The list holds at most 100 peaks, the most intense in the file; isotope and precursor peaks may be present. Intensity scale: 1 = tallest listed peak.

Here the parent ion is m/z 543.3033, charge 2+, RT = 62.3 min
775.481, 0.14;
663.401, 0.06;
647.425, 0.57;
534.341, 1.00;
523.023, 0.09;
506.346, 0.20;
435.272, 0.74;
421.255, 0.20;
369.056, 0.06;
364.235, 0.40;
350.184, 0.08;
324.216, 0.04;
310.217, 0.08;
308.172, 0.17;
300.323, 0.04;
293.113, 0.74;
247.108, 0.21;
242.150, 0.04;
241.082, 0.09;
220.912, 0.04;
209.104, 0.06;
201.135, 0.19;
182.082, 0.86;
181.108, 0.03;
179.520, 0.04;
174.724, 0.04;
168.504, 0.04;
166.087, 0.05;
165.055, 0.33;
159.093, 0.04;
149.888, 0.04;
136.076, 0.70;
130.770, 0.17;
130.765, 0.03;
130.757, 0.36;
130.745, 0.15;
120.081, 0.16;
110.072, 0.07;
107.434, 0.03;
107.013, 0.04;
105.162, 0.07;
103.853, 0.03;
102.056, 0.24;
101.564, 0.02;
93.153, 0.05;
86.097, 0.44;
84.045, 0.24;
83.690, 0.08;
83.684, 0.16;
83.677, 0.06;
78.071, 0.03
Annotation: 182.082 y1, 364.235 b3, 435.272 b4, 534.341 b5, 647.425 b6, 324.216 b6++, 775.481 b7, 293.113 y2-H2O, 506.346 a5, 181.108 internal HA-CO, 209.104 internal HA, 242.150 internal IQ, 308.172 internal HAV, 421.255 internal IHAV, 84.045 immonium E-H2O, 86.097 immonium L/I, 102.056 immonium E, 110.072 immonium H, 136.076 immonium Y
Top candidate: IIHAVIQEY (confidence 99%)
Modified residues: none
Molecular formula: C51H80N12O14
Intensity explained: 70%
Cleavages seen: 6 of 8
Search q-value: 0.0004
Protein match: Translocating chain-associated membrane protein 1 (TRAM1, Q15629)
Residues: 92-100
Precursor neutral mass: 1084.592 Da
Order taken from the database: I1-H3

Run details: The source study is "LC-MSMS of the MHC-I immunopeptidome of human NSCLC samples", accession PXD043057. The sample was prepared from Homo sapiens. Protease treatment was omitted before the peptides were measured. Run on orbitrap.